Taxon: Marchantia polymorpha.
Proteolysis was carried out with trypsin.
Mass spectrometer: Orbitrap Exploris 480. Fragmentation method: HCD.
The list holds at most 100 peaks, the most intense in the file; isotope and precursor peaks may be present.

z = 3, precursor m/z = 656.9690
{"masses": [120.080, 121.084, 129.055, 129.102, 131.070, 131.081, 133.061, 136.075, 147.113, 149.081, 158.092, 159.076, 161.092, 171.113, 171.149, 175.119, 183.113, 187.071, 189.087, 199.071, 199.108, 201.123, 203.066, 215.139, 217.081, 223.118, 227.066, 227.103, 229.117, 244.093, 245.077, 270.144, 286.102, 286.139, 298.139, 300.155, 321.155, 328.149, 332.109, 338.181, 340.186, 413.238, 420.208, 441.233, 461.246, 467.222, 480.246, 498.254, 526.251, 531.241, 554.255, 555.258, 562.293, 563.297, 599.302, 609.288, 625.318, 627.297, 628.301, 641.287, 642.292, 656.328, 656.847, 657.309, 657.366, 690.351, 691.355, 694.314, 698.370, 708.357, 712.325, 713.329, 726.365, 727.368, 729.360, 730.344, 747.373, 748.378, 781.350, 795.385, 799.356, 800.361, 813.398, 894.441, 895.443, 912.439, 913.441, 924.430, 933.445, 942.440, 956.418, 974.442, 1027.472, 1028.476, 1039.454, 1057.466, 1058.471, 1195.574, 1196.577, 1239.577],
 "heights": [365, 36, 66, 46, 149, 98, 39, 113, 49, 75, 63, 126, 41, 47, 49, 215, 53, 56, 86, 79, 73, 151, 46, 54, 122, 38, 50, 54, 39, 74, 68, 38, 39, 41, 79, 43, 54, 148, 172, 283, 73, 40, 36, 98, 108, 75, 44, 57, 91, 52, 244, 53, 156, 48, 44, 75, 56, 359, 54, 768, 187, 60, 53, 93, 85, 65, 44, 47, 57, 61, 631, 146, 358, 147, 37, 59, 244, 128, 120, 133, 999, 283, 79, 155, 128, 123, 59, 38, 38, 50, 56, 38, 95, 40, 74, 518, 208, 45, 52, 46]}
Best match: TPELGEVSEDLSASSEYR
Probability: 0.98
Formula: C82H129N21O35; Monoisotopic mass: 1967.8960 Da; Error: -5.5 ppm; Intensity explained: 74%; Cleavages seen: 16 of 17; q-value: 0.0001; Species: Marchantia polymorpha; Measured neutral mass: 1967.885 Da; Residues whose order the peaks leave open: T1-P2
Ions assigned: y7 (799.36), y5 (641.29), y6 (712.33), b10 (1057.47), b6 (627.30), b7 (726.37), y2 (338.18), y7 iso1 (800.36), y4 (554.26), y1 (175.12), b10 iso1 (1058.47), y5 iso1 (642.29), internal SED (332.11), internal LS (201.12), b3 (328.15), b7 iso1 (727.37), y6 iso1 (713.33), b8-H2O (795.39), internal SA (159.08), y8 (912.44), internal SE (217.08), y7-H2O (781.35), Imm-Y (136.08), internal SA-CO (131.08), b4 (441.23), y9 (1027.47), internal PELGE (526.25), b8 (813.40), internal SE-H2O (199.07), b6-H2O (609.29), y3 (467.22), b10-H2O (1039.45), b2 (199.11), internal PEL (340.19), internal ED (245.08), y1-NH3 (158.09), b7-H2O (708.36), y8 iso1 (913.44), a7 (698.37), b5 (498.25), internal GE (187.07), internal PELGEV (625.32), b6 iso1 (628.30), internal PE (227.10), y2-NH3 (321.16), internal LS-H2O (183.11), y4 iso1 (555.26), b9 (942.44), internal ED-H2O (227.07), y6-H2O (694.31), a2 (171.11), b12-H2O (1239.58), b5-H2O (480.25), a6 (599.30), a3 (300.16), internal GEV (286.14), y9 iso1 (1028.48), a4 (413.24), internal EV (229.12), b9-H2O (924.43)
Probable second peptide in the scan: STVDQLQSDVFGQTGQTR [z=3] - b2 (189.09), y4 (461.25), b5 (531.24), y5 (562.29), y6 (690.35), y7 (747.37), y8 (894.44), b9 (974.44), y11 (1195.57)